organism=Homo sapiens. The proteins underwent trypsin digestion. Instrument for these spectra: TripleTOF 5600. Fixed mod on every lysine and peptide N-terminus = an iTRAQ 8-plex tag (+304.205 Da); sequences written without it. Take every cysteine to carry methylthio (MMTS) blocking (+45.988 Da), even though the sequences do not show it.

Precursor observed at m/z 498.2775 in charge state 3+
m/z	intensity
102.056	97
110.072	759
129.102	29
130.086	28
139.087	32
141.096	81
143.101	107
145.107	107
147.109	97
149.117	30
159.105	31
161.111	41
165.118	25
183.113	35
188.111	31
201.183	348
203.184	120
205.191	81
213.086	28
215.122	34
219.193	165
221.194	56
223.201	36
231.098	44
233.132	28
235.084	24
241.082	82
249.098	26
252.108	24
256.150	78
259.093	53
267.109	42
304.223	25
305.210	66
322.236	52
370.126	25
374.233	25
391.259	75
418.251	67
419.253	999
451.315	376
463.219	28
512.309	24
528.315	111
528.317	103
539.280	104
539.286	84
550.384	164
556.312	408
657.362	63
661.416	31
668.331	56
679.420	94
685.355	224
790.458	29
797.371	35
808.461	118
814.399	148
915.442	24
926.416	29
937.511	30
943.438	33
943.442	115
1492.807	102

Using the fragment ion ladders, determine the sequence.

In neutral form, the 3+ precursor at m/z 498.2775 has a mass of 1491.811 Da.

y-ion series, C-terminus onward, starting at 19.018 (water plus a proton):
y1 451.315: +432.297 = K(+304.21)
y2 550.384: +99.069 = V
y3 679.420: +129.036 = E
y4 808.461: +129.041 = E
y5 937.511: +129.050 = E
The whole peptide (MH+) lies 555.31 above the last y ion, matching a gap, perhaps H + N, after taking off the terminal +304.21

b ions read from the N-terminal end; the starting point is a proton (1.007):
b1 419.253: +418.246 = N with the terminal +304.21
b2 556.312: +137.059 = H
b3 685.355: +129.043 = E
b4 814.399: +129.044 = E
b5 943.442: +129.043 = E
From the final b ion to the full peptide (MH+, water subtracted): 531.37 = a gap, perhaps K(+304.21) + V

Record: peptide NHEEEVK, matched; mass 1491.814 Da, calculated.

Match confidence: firm
Labelled peaks: y1 at 451.315 | y2 at 550.384 | y3 at 679.420 | y4 at 808.461 | y5 at 937.511 | b1 at 419.253 | b2 at 556.312 | b3 at 685.355 | b4 at 814.399 | b5 at 943.442 | y3-H2O at 661.416 | y4-H2O at 790.458 | b2-NH3 at 539.286 | b3-NH3 at 668.331 | b4-NH3 at 797.371 | b5-NH3 at 926.416 | b5-H2O++ at 463.219 | a1 at 391.259 | a2 at 528.317 | a3 at 657.362 | a5 at 915.442 | precursor at 1492.807 | int EE-CO at 231.098 | int EE-H2O at 241.082 | int HE-H2O at 249.098 | int EE at 259.093 | int HE at 267.109 | immonium E at 102.056 | immonium H at 110.072 | whole tag at 305.210